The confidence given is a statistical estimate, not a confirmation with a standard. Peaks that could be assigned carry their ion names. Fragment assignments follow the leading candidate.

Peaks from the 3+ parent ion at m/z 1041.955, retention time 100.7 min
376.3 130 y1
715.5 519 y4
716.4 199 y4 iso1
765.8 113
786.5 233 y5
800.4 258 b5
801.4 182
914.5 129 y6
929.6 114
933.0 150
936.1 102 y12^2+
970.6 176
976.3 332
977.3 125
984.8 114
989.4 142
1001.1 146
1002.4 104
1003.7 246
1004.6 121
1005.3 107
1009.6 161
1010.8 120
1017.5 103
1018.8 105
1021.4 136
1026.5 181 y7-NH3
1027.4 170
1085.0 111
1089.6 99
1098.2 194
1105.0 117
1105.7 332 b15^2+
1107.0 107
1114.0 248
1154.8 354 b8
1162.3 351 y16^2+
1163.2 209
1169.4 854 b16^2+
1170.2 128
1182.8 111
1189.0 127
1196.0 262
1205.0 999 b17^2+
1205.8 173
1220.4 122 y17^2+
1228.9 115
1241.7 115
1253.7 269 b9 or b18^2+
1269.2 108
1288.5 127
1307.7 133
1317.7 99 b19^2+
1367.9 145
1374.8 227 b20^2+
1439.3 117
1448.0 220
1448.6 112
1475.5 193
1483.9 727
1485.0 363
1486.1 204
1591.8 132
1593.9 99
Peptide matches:
1. [+42.0106]-ATLK[+229.1629]DQLIVDLLK[+229.1629]EEQAPQNK[+229.1629]	firm, 99%
Explained intensity: 41%; Source protein: L-lactate dehydrogenase (Ldha, Q3THB4); Residues: 2-22; Neutral mass: 3122.843 Da; Residues whose order the peaks leave open: A1-K4, Q6-I8, D10-E15, P18-Q19

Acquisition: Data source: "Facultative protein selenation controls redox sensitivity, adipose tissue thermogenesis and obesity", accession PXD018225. The sample originates from Mus musculus. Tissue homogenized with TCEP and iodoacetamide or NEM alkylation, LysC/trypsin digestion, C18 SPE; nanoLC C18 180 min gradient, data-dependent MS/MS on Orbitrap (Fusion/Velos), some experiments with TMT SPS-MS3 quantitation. The proteins had been digested by trypsin. Measured on LTQ Orbitrap Velos (CID). The fragment scans are low resolution (about ±0.5 m/z).